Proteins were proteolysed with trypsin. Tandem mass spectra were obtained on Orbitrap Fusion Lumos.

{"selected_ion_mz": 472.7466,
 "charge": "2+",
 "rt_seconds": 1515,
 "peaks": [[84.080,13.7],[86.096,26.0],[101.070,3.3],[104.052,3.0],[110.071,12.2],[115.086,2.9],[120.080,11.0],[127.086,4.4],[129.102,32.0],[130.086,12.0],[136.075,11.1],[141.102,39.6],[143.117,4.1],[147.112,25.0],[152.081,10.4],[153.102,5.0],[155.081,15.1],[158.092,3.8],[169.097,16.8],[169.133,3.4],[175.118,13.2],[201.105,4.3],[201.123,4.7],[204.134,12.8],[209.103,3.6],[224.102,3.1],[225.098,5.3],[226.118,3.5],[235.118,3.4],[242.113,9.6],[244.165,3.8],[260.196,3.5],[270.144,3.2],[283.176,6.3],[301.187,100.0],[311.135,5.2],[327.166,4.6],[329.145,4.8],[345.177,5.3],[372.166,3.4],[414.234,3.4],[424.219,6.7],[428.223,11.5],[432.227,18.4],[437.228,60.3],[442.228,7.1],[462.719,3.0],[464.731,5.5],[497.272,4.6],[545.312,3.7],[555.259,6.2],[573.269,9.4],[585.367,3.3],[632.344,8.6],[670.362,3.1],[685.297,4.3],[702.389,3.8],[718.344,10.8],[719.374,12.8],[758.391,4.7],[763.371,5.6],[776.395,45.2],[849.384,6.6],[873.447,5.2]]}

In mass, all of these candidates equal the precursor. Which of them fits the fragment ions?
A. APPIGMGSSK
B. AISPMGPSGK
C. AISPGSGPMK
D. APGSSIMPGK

(D)
Matching b and y ions: 5 for A, 4 for B, 4 for C and 12 for D.

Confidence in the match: 99%
Matched peaks: 147.112 is y1; 204.134 is y2; 301.187 is y3; 432.227 is y4; 545.312 is y5; 632.344 is y6; 719.374 is y7; 776.395 is y8; 873.447 is y9; 437.228 is y9^2; 169.097 is b2; 226.118 is b3; 129.102 is y1-H2O; 130.086 is y1-NH3; 283.176 is y3-H2O; 758.391 is y8-H2O; 428.223 is y9-H2O^2; 141.102 is a2; 127.086 is int. PG-CO; 155.081 is int. PG; 201.123 is int. SI; 224.102 is int. PGS-H2O; 242.113 is int. PGS; 329.145 is int. PGSS; 345.177 is int. GSSI; 442.228 is int. PGSSI; 573.269 is int. PGSSIM; 84.080 is imm(K-NH3); 86.096 is imm(L/I); 104.052 is imm(M)